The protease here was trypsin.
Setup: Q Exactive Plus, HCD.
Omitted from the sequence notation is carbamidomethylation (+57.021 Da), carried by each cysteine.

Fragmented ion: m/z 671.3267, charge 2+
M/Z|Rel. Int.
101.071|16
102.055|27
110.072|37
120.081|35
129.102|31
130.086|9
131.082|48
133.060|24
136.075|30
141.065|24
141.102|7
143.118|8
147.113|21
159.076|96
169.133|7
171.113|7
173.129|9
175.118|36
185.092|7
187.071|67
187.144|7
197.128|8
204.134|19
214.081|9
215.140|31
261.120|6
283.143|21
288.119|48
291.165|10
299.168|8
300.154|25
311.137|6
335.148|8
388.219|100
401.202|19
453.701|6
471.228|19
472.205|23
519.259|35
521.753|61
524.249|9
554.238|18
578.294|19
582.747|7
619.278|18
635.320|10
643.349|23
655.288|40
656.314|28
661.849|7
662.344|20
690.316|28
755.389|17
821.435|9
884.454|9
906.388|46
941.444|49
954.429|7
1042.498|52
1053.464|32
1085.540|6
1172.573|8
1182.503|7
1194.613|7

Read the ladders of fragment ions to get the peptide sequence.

For the precursor at m/z 671.3267 in charge state 2+, the neutral mass is 1340.639 Da.

From a start of water plus a proton (19.018), the y ions read from the C-terminal end:
y1 147.113: +128.095 = K
y2 204.134: +57.021 = G
y3 291.165: +87.031 = S
y4 388.219: +97.054 = P
y5 519.259: +131.040 = M
y6 656.314: +137.055 = H
y7 755.389: +99.075 = V
y9 941.444: +186.055 = possibly A + D, or E + G (order not shown)
y10 1042.498: +101.054 = T
Spacing between the final y ion and MH+: 299.15 = possibly L/I + W (order not shown)

In the b series, reading runs from the N-terminus and begins at a proton (1.007):
b? 187.071: +186.064 = possibly W, or A + D, or E + G (order not shown)
b? 300.154: +113.083 = L/I
b? 401.202: +101.048 = T
b? 954.429: +553.227 = a stretch of undetermined residues

From these steps alone: [186.064]LT[186.055]VHMPSGK. L stands for leucine or isoleucine, which have the same mass.

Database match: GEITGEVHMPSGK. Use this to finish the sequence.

GE accounts for the 186.064 gap (calc. 186.064).
GE accounts for the 186.055 gap (calc. 186.064).
The whole peptide comes to 1340.639 Da, against 1340.639 measured.

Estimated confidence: high, 99%
Matched peaks: 102.06 immonium E; 110.07 immonium H; 129.10 y1-H2O; 130.09 y1-NH3; 147.11 y1; 159.08 a2; 185.09 internal PS; 187.07 b2; 187.14 internal IT-CO; 197.13 internal IT-H2O; 204.13 y2; 215.14 internal IT; 288.12 internal TGE; 291.17 y3; 300.15 b3; 388.22 y4; 401.20 b4; 471.23 y9++; 519.26 y5; 521.75 y10++; 578.29 y11++; 656.31 y6; 755.39 y7; 941.44 y9; 954.43 b9; 1042.50 y10